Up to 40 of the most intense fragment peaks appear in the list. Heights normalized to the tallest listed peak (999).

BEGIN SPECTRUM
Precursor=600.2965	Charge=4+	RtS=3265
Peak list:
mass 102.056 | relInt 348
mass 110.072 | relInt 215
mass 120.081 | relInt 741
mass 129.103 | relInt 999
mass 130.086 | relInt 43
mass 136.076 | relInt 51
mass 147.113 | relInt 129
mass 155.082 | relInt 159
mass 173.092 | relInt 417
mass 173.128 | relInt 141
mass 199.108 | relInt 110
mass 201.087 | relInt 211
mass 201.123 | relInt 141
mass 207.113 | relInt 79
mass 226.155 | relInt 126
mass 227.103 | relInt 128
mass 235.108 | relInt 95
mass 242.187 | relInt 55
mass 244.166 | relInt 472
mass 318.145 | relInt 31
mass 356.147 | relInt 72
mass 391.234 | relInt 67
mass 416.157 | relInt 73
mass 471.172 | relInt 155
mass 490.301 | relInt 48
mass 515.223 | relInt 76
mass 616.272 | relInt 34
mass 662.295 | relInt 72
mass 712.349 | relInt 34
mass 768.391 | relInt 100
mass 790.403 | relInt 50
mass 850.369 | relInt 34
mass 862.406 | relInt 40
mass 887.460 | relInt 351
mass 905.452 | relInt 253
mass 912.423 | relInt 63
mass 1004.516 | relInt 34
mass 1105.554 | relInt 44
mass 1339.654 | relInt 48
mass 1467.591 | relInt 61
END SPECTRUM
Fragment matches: 147.113: y1 +K; 244.166: y2 +P; 391.234: y3 +F; 490.301: y4 +V; 768.391: y6 +YD; 905.452: y7 +H; 1004.516: y8 +V; 1105.554: y9 +T; 1339.654: y11 +SF; 201.087: b2 +AE; 912.423: b8; 129.103: y1-H2O; 130.086: y1-NH3; 226.155: y2-H2O; 173.092: a2; 173.128: TV-CO internal; 199.108: PE-CO internal; 201.123: TV internal; 207.113: FS-CO internal; 227.103: PE internal; 235.108: FS internal; 242.187: LK internal; 356.147: PEE internal; 416.157: HYD internal; 471.172: PEED internal; 515.223: VHYD internal; 102.056: immonium E; 110.072: immonium H; 120.081: immonium F; 136.076: immonium Y
Matches:
1. AELKPEEDFSFTVHYDVFPK: 99%
PTMs: none; Precursor error: +1.7 ppm; Protein match: Trigger factor (tig, S5ZTX2); Protein positions: 102-121; Neutral mass: 2397.157 Da; Residues whose order the peaks leave open: A1-E2, L3-D8, S10-F11, Y15-D16

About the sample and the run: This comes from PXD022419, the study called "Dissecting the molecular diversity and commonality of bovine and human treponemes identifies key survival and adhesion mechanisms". Sample details: organism: Treponema pedis; material: cell pellet. Proteolysis was carried out with trypsin. For these measurements the instrument was Q Exactive.